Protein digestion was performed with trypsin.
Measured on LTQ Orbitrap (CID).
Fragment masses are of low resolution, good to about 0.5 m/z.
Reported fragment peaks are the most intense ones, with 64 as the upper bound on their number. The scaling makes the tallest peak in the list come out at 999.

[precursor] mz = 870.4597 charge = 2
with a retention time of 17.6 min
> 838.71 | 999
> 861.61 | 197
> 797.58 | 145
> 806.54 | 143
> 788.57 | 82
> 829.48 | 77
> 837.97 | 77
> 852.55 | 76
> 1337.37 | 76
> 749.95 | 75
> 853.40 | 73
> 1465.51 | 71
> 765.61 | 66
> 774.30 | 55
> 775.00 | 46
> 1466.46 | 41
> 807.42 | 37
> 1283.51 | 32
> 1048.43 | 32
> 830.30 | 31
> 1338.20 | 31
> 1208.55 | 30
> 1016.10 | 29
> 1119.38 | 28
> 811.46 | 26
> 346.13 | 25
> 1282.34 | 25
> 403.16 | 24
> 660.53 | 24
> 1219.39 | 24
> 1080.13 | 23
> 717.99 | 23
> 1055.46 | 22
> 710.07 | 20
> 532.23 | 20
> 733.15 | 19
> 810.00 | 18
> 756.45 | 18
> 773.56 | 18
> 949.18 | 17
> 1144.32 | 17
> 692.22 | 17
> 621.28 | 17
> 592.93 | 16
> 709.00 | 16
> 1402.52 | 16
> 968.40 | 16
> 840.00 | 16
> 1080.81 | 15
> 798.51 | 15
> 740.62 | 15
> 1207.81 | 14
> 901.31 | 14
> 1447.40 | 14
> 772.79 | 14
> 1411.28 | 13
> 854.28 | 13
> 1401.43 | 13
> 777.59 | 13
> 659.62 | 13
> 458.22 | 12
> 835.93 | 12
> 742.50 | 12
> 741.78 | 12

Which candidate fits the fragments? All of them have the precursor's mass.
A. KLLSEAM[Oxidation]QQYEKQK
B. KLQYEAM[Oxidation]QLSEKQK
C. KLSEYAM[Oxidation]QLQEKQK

Result: C, KLSEYAM[Oxidation]QLQEKQK. Count the b and y ions that match: 9 for A, 10 for B and 20 for C.

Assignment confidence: confident
Peak annotations: precursor-H2O++ 861.61, b13++ or y13-H2O++ 797.58, y13++ 806.54, b13-H2O++ or b13-NH3++ 788.57, b11+ 1337.37, y12++ 749.95, b12+ 1465.51, b12+ M+1 1466.46, y8+ 1048.43, b11+ M+1 1338.20, b10+ 1208.55, y9+ 1119.38, y10+ 1282.34, y3+ 403.16